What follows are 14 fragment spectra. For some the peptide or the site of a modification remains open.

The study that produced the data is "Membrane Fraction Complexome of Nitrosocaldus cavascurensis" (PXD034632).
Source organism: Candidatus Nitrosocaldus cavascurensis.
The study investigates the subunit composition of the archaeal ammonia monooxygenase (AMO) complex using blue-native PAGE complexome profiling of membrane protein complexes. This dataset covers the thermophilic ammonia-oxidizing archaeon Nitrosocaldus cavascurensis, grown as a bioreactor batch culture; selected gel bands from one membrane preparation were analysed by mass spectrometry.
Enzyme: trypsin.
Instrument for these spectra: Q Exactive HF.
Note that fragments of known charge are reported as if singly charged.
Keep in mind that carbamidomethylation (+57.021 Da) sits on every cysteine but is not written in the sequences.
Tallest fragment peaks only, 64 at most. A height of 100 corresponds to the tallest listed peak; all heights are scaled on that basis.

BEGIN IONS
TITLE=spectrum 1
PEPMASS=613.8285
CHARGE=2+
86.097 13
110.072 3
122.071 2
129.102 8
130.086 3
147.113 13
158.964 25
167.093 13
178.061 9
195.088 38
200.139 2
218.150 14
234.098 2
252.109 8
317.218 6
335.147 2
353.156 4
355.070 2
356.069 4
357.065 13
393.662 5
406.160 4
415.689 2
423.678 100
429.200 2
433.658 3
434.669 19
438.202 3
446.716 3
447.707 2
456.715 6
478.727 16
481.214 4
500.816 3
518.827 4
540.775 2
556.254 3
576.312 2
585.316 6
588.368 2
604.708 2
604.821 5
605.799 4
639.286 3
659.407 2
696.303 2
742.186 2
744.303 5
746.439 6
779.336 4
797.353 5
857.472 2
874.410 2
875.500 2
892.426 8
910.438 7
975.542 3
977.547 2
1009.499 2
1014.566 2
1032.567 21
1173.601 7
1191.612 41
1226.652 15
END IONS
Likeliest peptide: GHGTQSAGTIVAK
Confidence: almost certain, 99%
Runners-up: none in contention
Calculated mass: 1225.6415 Da; Error: +0.8 ppm; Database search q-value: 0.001; Stretches of unproven order: none
Fragment annotation:
86.097	L/I immonium
110.072	H immonium
129.102	y1-H2O
130.086	y1-NH3
147.113	y1
167.093	a2
195.088	b2
200.139	y2-H2O
218.150	y2
234.098	b3-H2O
252.109	b3
317.218	y3
335.147	b4-H2O
353.156	b4
446.716	b10-H2O++
481.214	b5
540.775	b12++
576.312	y12-H2O++
585.316	y12++
588.368	y6
604.821	parent-H2O++
639.286	b7
659.407	y7
696.303	b8
746.439	y8
779.336	b9-H2O
797.353	b9
857.472	y9-NH3
892.426	b10-H2O
910.438	b10
975.542	y10
1009.499	b11
1014.566	y11-H2O
1032.567	y11
1226.652	parent

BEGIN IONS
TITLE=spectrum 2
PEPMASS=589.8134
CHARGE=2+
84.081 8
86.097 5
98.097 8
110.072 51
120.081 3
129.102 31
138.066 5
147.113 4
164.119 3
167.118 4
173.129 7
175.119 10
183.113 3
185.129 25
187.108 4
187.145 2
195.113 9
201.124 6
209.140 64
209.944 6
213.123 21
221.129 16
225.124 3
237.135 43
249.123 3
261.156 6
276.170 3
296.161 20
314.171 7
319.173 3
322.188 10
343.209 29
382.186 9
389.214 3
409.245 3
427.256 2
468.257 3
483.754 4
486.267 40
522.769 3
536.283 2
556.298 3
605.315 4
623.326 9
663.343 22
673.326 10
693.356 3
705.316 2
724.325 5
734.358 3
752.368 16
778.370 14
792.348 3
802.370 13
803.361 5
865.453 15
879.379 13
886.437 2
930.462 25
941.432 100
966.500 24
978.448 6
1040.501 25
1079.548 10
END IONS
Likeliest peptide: (+26.02)-VSTIEHPQGGK
Confidence: about even, 45%
Runners-up: none in contention
Fragment annotation:
84.081	K-NH3 immonium
86.097	L/I immonium
98.097	a1
110.072	H immonium
129.102	y1-H2O
147.113	y1
185.129	a2
187.108	y2-NH3
195.113	b2-H2O
213.123	b2
261.156	y3
296.161	b3-H2O
314.171	b3
389.214	y4
409.245	b4-H2O
427.256	b4
483.754	y9++
486.267	y5
556.298	b5
623.326	y6
693.356	b6
734.358	y7-H2O
752.368	y7
865.453	y8
966.500	y9

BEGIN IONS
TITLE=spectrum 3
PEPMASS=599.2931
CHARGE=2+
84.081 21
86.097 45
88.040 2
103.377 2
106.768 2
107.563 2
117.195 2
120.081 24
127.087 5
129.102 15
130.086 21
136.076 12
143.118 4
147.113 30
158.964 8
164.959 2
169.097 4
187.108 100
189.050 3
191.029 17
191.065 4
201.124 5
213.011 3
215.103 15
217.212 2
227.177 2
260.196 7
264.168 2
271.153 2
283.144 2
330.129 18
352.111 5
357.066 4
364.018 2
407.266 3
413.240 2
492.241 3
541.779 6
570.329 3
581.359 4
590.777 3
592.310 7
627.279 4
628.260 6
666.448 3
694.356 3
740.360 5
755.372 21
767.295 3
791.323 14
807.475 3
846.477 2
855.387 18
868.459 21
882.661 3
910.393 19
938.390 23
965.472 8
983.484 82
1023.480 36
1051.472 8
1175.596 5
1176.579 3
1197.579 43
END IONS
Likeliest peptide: DVDIYYFLK with a sodium ion in place of a proton (+21.982 Da); the site is not settled
Confidence: highly likely, 90%
Runners-up: none in contention
Fragment annotation:
84.081	K-NH3 immonium
86.097	L/I immonium
88.040	a1
120.081	F immonium
129.102	y1-H2O
130.086	y1-NH3
136.076	Y immonium
147.113	y1
187.108	a2
215.103	b2
260.196	y2
352.111	b3
407.266	y3
492.241	y7++
541.779	y8++
570.329	y4
590.777	parent-NH3++
628.260	b5
791.323	b6
846.477	y6
910.393	a7
938.390	b7
965.472	y7-H2O
983.484	y7
1023.480	a8
1051.472	b8
1197.579	parent

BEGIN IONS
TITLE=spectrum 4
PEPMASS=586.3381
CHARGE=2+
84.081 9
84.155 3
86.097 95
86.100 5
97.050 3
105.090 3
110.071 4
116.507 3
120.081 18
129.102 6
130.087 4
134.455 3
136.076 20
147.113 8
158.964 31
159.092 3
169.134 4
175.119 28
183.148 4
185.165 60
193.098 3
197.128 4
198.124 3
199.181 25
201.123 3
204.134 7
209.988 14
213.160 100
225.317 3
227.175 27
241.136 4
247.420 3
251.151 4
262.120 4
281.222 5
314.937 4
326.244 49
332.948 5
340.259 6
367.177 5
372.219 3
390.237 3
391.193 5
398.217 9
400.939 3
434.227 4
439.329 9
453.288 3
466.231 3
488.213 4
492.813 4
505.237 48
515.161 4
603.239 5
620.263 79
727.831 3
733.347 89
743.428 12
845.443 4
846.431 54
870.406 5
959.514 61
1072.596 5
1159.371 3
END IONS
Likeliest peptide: VLLLIN(+0.98)NTDR
Confidence: almost certain, 98%
Runners-up: none in contention
Calculated mass: 1170.6608 Da; Error: +0.7 ppm; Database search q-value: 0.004; Stretches of unproven order: T8-D9
Fragment annotation:
86.097	L/I immonium
175.119	y1
185.165	a2
199.181	int. LL-CO
213.160	b2
227.175	int. LL
326.244	b3
340.259	int. LLL
367.177	y6++
391.193	y3
439.329	b4
488.213	y4-NH3
505.237	y4
603.239	y5-NH3
620.263	y5
733.347	y6
846.431	y7
959.514	y8
1072.596	y9

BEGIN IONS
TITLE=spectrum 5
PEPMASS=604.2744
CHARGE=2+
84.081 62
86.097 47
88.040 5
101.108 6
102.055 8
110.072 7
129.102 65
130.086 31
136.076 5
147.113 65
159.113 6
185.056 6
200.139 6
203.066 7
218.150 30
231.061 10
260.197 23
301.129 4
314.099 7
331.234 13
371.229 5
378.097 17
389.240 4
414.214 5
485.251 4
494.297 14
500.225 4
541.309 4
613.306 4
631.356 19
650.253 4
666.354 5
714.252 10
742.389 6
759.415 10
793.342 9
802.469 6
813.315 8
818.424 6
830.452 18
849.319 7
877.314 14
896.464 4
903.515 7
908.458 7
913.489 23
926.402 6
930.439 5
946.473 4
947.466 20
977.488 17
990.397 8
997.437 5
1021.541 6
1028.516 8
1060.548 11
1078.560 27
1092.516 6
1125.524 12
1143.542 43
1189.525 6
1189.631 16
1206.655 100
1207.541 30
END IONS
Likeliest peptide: DDM(+15.99)AQHYLAK
Confidence: almost certain, 99%
Runners-up: none in contention
Calculated mass: 1206.5339 Da; Error: +0.3 ppm; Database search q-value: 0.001; Stretches of unproven order: none
Fragment annotation:
84.081	K-NH3 immonium
86.097	L/I immonium
88.040	a1
101.108	K immonium
110.072	H immonium
129.102	y1-H2O
130.086	y1-NH3
136.076	Y immonium
147.113	y1
200.139	y2-H2O
203.066	a2
218.150	y2
231.061	b2
314.099	b3-CH4SO
331.234	y3
378.097	b3
414.214	int. HYL
485.251	int. HYLA
494.297	y4
500.225	int. AQHY
631.356	y5
650.253	b6-CH4SO
714.252	b6
742.389	y6-NH3
759.415	y6
813.315	b7-CH4SO
830.452	y7
849.319	a7
877.314	b7
913.489	y8-CH4SO
926.402	b8-CH4SO
977.488	y8
990.397	b8
997.437	b9-CH4SO
1028.516	y9-CH4SO
1092.516	y9
1207.541	parent

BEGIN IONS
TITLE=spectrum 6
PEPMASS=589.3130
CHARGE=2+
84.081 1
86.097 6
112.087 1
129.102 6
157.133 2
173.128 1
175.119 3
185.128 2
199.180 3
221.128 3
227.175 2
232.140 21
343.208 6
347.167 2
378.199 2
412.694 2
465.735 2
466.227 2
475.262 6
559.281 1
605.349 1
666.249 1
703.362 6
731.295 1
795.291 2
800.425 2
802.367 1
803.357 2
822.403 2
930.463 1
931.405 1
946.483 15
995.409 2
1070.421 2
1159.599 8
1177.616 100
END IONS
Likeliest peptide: LLEPIDKDGR with a sodium ion in place of a proton (+21.982 Da); the site is not settled
Confidence: highly likely, 90%
Runners-up: none in contention
Fragment annotation:
84.081	K-NH3 immonium
86.097	L/I immonium
112.087	R-NH3 immonium
175.119	y1
199.180	a2
227.175	b2
232.140	y2
347.167	y3
378.199	b3
703.362	b6
800.425	y7
946.483	b8
1177.616	parent

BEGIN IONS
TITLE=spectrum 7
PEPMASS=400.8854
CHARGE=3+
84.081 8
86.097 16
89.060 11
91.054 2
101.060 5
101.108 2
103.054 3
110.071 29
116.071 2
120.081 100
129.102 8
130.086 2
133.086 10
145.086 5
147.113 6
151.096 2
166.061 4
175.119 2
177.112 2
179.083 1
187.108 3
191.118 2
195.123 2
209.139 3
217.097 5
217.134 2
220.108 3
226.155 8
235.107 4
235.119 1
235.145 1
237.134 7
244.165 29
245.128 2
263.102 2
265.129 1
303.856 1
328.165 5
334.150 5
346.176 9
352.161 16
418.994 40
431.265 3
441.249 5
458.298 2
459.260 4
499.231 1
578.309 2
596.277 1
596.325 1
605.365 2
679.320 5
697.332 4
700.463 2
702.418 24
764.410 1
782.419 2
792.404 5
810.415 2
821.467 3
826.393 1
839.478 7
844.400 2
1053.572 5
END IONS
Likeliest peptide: FDVHPFTIPK
Confidence: almost certain, 99%
Runners-up: none in contention
Calculated mass: 1199.6339 Da; Error: +0.4 ppm; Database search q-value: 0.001; Stretches of unproven order: none
Fragment annotation:
84.081	K-NH3 immonium
86.097	L/I immonium
101.108	K immonium
110.071	H immonium
120.081	F immonium
129.102	y1-H2O
130.086	y1-NH3
147.113	y1
209.139	int. VH-CO
217.134	int. PF-CO
226.155	y2-H2O
235.107	a2
235.119	int. HP
237.134	int. VH
244.165	y2
245.128	int. PF
263.102	b2
328.165	int. PFT-H2O
346.176	int. PFT
352.161	int. DVH
458.298	y4
459.260	int. PFTI
499.231	b4
596.277	b5
605.365	y5
702.418	y6
821.467	y7-H2O
826.393	b7-H2O
839.478	y7
844.400	b7
1053.572	y9

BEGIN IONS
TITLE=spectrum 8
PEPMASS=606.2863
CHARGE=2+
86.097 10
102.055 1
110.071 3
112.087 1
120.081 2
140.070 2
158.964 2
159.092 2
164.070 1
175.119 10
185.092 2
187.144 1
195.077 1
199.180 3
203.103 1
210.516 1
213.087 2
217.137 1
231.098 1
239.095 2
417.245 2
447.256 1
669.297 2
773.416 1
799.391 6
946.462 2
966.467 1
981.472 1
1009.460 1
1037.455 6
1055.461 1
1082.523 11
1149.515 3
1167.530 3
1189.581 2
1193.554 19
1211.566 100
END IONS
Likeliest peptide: ETWVQELER with a sodium ion in place of a proton (+21.982 Da) (unlocalised)
Confidence: highly likely, 90%
Runners-up: none in contention
Fragment annotation:
86.097	L/I immonium
102.055	a1
112.087	R-NH3 immonium
159.092	W immonium
175.119	y1
203.103	a2
213.087	b2-H2O
231.098	b2
417.245	y3
981.472	y7
1009.460	a8
1037.455	b8
1082.523	y8
1211.566	parent

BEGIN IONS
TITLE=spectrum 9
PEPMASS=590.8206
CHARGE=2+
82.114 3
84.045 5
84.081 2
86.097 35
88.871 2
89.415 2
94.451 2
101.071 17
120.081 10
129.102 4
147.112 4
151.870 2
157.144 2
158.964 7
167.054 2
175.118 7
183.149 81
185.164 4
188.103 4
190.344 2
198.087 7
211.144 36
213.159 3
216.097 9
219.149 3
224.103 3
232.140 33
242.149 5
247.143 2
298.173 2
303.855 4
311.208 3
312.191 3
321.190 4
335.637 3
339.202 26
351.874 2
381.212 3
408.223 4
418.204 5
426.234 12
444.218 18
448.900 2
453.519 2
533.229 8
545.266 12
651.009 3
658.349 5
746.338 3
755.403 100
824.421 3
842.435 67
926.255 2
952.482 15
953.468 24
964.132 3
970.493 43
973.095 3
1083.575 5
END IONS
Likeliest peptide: PIQSPITPDGR
Confidence: almost certain, 99%
Runners-up: none in contention
Calculated mass: 1179.6248 Da; Error: +1.6 ppm; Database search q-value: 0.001; Stretches of unproven order: P8-D9
Fragment annotation:
84.045	Q-NH3 immonium
86.097	L/I immonium
101.071	Q immonium
175.118	y1
183.149	a2
188.103	int. QS-CO
198.087	int. QS-H2O
211.144	b2
216.097	int. QS
232.140	y2
242.149	int. IQ
298.173	int. SPI
311.208	a3
312.191	int. PIT
321.190	b3-H2O
339.202	b3
408.223	b4-H2O
426.234	b4
444.218	y4
545.266	y5
658.349	y6
755.403	y7
824.421	y8-H2O
842.435	y8
952.482	y9-H2O
953.468	y9-NH3
970.493	y9
1083.575	y10

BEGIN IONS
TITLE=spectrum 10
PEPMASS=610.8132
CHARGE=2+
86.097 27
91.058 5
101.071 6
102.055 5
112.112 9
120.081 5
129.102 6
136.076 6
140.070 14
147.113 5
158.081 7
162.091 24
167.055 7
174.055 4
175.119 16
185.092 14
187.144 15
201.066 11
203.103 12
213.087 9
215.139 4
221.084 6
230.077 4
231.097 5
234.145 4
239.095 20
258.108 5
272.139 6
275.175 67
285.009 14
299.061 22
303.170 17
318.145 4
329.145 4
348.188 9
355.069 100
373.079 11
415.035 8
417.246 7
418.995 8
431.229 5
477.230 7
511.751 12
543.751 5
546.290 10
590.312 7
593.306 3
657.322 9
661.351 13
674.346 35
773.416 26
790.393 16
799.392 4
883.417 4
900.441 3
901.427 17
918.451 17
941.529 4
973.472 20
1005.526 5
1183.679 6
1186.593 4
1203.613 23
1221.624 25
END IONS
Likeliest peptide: (+26.02)-LYQEALENSK
Confidence: more likely than not, 75%
Runners-up: none in contention
Fragment annotation:
86.097	L/I immonium
101.071	Q immonium
102.055	E immonium
112.112	a1
129.102	y1-H2O
136.076	Y immonium
147.113	y1
234.145	y2
275.175	a2
303.170	b2
329.145	int. QEA
348.188	y3
431.229	b3
477.230	y4
590.312	y5
661.351	y6
790.393	y7
900.441	y8-H2O
901.427	y8-NH3
918.451	y8

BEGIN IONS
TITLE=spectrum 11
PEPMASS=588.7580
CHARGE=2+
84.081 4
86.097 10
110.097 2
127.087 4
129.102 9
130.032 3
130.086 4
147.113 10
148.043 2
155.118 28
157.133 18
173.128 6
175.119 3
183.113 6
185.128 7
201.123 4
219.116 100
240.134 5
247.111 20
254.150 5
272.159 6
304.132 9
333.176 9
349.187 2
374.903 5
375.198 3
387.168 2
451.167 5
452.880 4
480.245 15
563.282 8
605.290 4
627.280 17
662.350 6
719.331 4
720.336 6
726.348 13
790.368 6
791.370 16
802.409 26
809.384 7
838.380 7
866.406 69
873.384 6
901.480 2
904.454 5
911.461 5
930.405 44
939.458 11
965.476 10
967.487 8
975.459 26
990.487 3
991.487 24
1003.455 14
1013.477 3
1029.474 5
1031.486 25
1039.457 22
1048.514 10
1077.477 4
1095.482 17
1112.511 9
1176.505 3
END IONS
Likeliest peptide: M(+15.99)VGMVM(+31.99)FGEK
Confidence: about even, 55%
Runners-up: M(+15.99)VGM(+31.99)VMFGEK [less likely, 35%]
Too few site-determining ions to place the modification firmly.
Fragment annotation under the best match:
84.081	K-NH3 immonium
129.102	y1-H2O
130.086	y1-NH3
147.113	y1
183.113	b2-CH4SO
219.116	a2
240.134	b3-CH4SO
247.111	b2
304.132	b3
333.176	y3
451.167	int. GMVM(+31.99)
480.245	y4
873.384	y7
930.405	y8
1029.474	y9
1176.505	parent

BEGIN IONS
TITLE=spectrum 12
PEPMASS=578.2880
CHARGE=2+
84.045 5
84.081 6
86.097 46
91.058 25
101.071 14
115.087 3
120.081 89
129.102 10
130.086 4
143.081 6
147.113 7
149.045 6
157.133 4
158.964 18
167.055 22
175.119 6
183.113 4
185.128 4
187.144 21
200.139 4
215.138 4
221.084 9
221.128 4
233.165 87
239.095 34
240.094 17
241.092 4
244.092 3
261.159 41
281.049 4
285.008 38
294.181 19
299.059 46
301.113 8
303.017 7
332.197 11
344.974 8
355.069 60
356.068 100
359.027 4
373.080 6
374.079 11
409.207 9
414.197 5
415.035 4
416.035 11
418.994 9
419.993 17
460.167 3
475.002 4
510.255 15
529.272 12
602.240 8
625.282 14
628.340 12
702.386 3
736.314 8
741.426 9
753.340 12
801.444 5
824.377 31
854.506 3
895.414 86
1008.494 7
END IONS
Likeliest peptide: FLAAQDTDFK
Confidence: almost certain, 99%
Runners-up: none in contention
Calculated mass: 1154.5608 Da; Error: +0.6 ppm; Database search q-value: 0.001; Stretches of unproven order: none
Fragment annotation:
84.045	Q-NH3 immonium
84.081	K-NH3 immonium
86.097	L/I immonium
101.071	Q immonium
115.087	int. AA-CO
120.081	F immonium
129.102	y1-H2O
130.086	y1-NH3
143.081	int. AA
147.113	y1
157.133	int. LA-CO
185.128	int. LA
233.165	a2
244.092	int. QD
261.159	b2
294.181	y2
332.197	b3
409.207	y3
460.167	int. QDTD
510.255	y4
625.282	y5
736.314	y6-NH3
753.340	y6
824.377	y7
895.414	y8
1008.494	y9

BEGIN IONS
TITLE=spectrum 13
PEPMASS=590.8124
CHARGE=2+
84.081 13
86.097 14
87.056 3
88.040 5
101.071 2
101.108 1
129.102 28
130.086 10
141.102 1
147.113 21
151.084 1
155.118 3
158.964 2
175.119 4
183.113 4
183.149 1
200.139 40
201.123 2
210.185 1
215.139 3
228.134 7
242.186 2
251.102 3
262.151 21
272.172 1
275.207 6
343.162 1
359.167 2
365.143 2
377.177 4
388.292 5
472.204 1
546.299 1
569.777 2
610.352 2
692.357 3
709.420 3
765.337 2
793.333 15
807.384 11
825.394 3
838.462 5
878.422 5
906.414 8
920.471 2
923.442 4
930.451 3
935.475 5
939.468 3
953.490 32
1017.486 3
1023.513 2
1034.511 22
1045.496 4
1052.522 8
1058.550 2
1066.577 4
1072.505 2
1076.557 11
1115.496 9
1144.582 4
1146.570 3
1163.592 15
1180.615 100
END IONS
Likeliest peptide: no peptide assigned

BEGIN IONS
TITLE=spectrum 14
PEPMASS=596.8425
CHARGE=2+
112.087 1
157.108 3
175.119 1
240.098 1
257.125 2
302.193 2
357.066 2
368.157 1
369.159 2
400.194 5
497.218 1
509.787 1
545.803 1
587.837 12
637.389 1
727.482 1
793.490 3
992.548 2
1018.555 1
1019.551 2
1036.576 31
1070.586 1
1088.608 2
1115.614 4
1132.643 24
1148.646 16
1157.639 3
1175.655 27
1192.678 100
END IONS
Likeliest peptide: no reliable match